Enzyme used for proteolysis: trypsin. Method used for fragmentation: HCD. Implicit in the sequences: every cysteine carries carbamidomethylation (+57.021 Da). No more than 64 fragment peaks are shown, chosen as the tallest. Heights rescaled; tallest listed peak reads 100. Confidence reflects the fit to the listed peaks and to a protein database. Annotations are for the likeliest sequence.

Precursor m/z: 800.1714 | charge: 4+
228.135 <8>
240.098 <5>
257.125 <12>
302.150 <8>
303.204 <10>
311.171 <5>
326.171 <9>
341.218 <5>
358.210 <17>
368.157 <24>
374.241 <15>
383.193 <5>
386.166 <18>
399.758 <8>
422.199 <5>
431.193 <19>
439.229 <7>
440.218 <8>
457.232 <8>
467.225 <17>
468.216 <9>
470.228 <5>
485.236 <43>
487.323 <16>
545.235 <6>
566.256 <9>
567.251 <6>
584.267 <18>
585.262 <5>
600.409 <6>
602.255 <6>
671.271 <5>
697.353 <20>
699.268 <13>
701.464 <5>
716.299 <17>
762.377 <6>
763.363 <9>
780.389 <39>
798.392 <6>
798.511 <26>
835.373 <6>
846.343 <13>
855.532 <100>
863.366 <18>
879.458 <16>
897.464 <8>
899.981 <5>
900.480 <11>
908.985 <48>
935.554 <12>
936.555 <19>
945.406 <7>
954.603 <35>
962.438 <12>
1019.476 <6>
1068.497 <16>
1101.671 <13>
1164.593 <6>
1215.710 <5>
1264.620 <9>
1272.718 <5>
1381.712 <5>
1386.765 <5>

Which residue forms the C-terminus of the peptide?
Lysine, K.

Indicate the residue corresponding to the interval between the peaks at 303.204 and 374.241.
Here the gap is 71.037, a match for alanine (A) with its residue mass of 71.037.

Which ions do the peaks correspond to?
228.135 -> int QV; 240.098 -> b3-18; 257.125 -> int GAQ; 302.150 -> int PGF; 303.204 -> y3; 326.171 -> int PLD; 341.218 -> int LAGV; 368.157 -> b4-18; 374.241 -> y4; 383.193 -> int PLDG; 386.166 -> b4; 399.758 -> y8^2; 431.193 -> int PGFE; 467.225 -> b5-18; 470.228 -> int PLDGS; 485.236 -> b5; 487.323 -> y5; 545.235 -> int PGFEN; 584.267 -> int PLDGSN; 600.409 -> y6; 602.255 -> int PGFENG; 701.464 -> y7; 798.511 -> y8; 855.532 -> y9; 899.981 -> y18-18^2; 900.480 -> y18-17^2; 908.985 -> y18^2; 954.603 -> y10; 1068.497 -> b11; 1101.671 -> y11; 1215.710 -> y12; 1264.620 -> b13-18; 1381.712 -> b14; 1386.765 -> y14

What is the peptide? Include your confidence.
EGAQVPLDGSNITVPGFENGNFVGPTILAGVK (0.99)

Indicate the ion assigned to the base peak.
What appears at m/z 855.532 is y9, namely the last 9 residues (GPTILAGVK), charge 1+.

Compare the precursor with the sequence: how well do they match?
That is an error of +5.0 ppm, since the calculated m/z is 800.1674.

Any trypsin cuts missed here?
None were missed.